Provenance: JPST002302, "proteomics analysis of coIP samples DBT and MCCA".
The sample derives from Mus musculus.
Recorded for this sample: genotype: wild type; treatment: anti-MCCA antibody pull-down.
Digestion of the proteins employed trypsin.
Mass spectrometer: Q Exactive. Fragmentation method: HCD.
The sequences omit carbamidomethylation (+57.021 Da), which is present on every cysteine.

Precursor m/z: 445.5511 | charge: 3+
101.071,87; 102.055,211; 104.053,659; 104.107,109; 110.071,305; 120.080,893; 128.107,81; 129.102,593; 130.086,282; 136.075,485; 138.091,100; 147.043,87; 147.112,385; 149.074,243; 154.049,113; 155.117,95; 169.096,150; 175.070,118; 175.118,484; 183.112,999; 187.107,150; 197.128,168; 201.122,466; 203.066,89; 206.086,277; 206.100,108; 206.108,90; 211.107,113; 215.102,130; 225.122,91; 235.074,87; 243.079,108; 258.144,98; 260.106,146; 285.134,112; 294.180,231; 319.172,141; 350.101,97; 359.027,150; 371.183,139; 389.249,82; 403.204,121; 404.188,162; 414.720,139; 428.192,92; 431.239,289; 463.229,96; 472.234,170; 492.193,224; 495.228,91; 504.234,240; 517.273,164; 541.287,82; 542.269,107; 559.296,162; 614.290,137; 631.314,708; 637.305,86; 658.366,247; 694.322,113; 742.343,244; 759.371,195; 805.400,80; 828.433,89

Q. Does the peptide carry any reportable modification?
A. Yes, the peptide bears oxidation on M6.

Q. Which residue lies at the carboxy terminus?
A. The residue is lysine (K).

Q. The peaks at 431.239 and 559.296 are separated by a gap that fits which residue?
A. The interval measures 128.057 and matches glutamine (Q), residue mass 128.059.

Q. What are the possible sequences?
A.
1. EVVDSM(ox)VQHFK | 99%

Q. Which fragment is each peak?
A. immonium Q 101.071, a(1) 102.055, immonium M 104.053, immonium H 110.071, immonium F 120.080, y(1)-H2O 129.102, y(1)-NH3 130.086, y(1) 147.112, a(2) 201.122, b(2)-H2O 211.107, y(2) 294.180, int(DSM(ox)) 350.101, y(6)²⁺ 403.204, y(3) 431.239, y(8)-CH4SO²⁺ 472.234, y(8)-H2O²⁺ 495.228, y(8)²⁺ 504.234, y(4)-H2O 541.287, y(4)-NH3 542.269, y(4) 559.296, y(5) 658.366, y(6) 805.400, y(7)-CH4SO 828.433

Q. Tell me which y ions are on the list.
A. y1, y2, y3, y4, y5, y6 and y8.

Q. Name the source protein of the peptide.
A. Protein argonaute-3 (Ago3, Q8CJF9), residues 65 to 75.